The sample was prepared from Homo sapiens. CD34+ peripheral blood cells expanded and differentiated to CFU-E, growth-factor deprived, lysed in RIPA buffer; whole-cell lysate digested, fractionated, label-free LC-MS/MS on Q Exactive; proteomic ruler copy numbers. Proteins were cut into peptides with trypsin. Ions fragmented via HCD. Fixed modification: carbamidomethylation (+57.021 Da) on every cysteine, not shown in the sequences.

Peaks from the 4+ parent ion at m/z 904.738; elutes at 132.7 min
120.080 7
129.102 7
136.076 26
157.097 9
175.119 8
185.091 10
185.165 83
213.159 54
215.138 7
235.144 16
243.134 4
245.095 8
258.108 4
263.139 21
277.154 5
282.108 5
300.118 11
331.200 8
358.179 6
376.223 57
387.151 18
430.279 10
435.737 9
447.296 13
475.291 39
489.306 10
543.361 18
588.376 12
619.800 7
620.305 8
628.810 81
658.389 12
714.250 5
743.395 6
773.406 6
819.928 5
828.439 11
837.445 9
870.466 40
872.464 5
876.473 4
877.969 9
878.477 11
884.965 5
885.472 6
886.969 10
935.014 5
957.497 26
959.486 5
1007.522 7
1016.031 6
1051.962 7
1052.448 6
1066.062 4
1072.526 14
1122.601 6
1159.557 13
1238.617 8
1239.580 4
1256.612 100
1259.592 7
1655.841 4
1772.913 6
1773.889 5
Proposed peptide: VIYVLPM[+15.9949]LTIKEDKGTGVVTSVPSDSPDDIAALR (prob. 0.90)
Modified residues: oxidation on M7
Formula: C160H267N39O53S
Source protein: Leucine--tRNA ligase, cytoplasmic (LARS1, Q9P2J5)
Residues: 371-404
Observed mass: 3614.923 Da
Order not fixed by the main ion series: V1-I2, P6-V22, P27-D28, A31-L33
Peak assignments: y1 +R (175.119) | y4 +AAL (430.279) | y5 +I (543.361) | y6 +D (658.389) | y8 +PD (870.466) | y8^2 (435.737) | y9 +S (957.497) | y10 +D (1072.526) | y11 +S (1159.557) | y12 +P (1256.612) | y12^2 (628.810) | b2 +VI (213.159) | b3 +Y (376.223) | b4 +V (475.291) | b5 +L (588.376) | y12-NH3 (1239.580) | y12-H2O^2 (619.800) | a2 (185.165) | a4 (447.296) | GV-CO internal (129.102) | GV internal (157.097) | PS internal (185.091) | LT internal (215.138) | YV-CO internal (235.144) | PM[+15.9949] internal (245.095) | YV internal (263.139) | IY internal (277.154) | PSD-H2O internal (282.108) | PSD internal (300.118) | LPM[+15.9949] internal (358.179) | PSDS internal (387.151) | IYVL internal (489.306) | immonium Y (136.076) | y12-H2O^2 iso1 (620.305)